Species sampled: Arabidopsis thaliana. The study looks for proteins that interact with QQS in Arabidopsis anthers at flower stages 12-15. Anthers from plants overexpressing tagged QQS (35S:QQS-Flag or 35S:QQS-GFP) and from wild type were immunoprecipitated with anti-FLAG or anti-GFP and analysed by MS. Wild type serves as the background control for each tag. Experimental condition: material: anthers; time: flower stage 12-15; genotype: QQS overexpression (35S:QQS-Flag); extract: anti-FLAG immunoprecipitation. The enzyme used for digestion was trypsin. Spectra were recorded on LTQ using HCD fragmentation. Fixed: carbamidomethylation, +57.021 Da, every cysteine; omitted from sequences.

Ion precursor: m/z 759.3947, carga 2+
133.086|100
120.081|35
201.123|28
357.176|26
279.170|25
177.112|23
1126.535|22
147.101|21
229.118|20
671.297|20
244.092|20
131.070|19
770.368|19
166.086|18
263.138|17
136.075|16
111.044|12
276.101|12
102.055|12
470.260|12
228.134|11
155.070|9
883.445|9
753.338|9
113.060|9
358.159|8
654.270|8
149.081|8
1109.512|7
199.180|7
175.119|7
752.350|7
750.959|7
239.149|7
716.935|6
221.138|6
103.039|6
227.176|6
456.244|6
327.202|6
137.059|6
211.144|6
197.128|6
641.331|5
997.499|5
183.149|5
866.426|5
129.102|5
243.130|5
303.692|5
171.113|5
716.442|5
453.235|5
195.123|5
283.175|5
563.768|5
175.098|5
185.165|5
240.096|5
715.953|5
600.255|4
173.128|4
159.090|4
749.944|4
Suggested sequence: DLEQNAVLNELIF
Assignment confidence: 99%
Modifications: none | Monoisotopic mass: 1516.7773 Da | Share of listed intensity explained: 42% | Cleavages seen: 10 of 12 | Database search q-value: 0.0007
Peak assignments:
133.086|100 <none>
120.081|35 <imm F>
201.123|28 <a(2)>
357.176|26 <LNE internal>
279.170|25 <y(2)>
177.112|23 <none>
1126.535|22 <b(10)>
147.101|21 <none>
229.118|20 <b(2)>
671.297|20 <b(6)>
244.092|20 <none>
131.070|19 <none>
770.368|19 <b(7)>
166.086|18 <y(1)>
263.138|17 <none>
136.075|16 <none>
111.044|12 <none>
276.101|12 <none>
102.055|12 <imm E>
470.260|12 <LNEL internal>
228.134|11 <none>
155.070|9 <none>
883.445|9 <b(8)>
753.338|9 <b(7)-NH3>
113.060|9 <none>
358.159|8 <b(3)>
654.270|8 <b(6)-NH3>
149.081|8 <none>
1109.512|7 <b(10)-NH3>
199.180|7 <none>
175.119|7 <none>
752.350|7 <b(7)-H2O>
750.959|7 <none>
239.149|7 <none>
716.935|6 <none>
221.138|6 <none>
103.039|6 <none>
227.176|6 <none>
456.244|6 <VLNE internal>
327.202|6 <VLN internal>
137.059|6 <none>
211.144|6 <none>
197.128|6 <none>
641.331|5 <none>
997.499|5 <b(9)>
183.149|5 <none>
866.426|5 <b(8)-NH3>
129.102|5 <none>
243.130|5 <none>
303.692|5 <none>
171.113|5 <none>
716.442|5 <none>
453.235|5 <none>
195.123|5 <none>
283.175|5 <none>
563.768|5 <none>
175.098|5 <none>
185.165|5 <none>
240.096|5 <none>
715.953|5 <none>
600.255|4 <b(5)>
173.128|4 <none>
159.090|4 <none>
749.944|4 <none>